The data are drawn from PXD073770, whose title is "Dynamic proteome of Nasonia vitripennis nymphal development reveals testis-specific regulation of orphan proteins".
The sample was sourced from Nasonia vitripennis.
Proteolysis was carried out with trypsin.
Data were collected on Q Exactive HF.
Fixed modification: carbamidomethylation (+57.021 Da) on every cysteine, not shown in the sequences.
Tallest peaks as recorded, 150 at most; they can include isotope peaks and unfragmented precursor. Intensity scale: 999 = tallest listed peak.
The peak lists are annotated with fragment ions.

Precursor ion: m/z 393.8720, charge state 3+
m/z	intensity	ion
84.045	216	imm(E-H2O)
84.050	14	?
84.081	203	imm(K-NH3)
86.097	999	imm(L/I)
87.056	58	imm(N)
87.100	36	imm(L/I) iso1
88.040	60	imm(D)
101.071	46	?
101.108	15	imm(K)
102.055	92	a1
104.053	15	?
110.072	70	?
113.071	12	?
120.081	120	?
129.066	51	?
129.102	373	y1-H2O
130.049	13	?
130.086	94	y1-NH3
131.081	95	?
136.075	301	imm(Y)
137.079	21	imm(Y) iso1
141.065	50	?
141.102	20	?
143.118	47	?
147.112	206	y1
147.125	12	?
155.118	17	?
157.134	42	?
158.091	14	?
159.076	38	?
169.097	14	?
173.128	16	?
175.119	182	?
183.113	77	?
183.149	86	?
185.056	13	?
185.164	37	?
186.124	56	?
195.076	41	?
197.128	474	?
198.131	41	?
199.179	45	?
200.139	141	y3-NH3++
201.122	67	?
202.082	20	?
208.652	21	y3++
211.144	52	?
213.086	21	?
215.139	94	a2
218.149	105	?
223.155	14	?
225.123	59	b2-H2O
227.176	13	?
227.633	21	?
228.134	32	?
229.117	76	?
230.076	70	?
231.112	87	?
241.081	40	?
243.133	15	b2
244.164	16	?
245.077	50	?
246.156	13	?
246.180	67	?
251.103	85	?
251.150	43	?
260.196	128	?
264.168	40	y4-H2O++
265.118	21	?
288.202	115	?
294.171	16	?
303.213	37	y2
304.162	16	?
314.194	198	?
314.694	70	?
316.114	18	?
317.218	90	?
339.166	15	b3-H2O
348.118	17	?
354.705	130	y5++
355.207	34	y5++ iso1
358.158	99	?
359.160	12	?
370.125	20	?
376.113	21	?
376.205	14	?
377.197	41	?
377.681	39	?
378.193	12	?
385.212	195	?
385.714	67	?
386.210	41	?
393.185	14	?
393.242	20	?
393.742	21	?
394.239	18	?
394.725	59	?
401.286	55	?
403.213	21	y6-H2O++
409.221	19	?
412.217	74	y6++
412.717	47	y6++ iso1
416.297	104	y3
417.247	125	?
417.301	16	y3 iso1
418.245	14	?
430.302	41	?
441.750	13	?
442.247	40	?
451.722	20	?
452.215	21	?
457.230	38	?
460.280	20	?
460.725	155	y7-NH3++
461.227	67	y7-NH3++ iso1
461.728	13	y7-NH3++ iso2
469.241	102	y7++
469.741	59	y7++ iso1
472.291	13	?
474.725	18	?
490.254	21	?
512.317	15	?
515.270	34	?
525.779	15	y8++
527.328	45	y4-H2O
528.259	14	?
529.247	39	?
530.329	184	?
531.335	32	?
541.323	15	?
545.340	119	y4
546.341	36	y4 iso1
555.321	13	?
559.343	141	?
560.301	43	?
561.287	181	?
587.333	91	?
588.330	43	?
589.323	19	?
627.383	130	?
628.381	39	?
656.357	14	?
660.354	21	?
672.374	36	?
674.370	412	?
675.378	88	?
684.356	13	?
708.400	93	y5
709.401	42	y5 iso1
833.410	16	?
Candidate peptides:
1. ELNDYEIRK (confidence 99%)
Mods: none; Molecular formula: C51H82N14O18; Theoretical neutral mass: 1178.5932 Da; Matched intensity: 41%; Backbone bonds with an ion: 8 of 8; Neutral mass: 1178.594 Da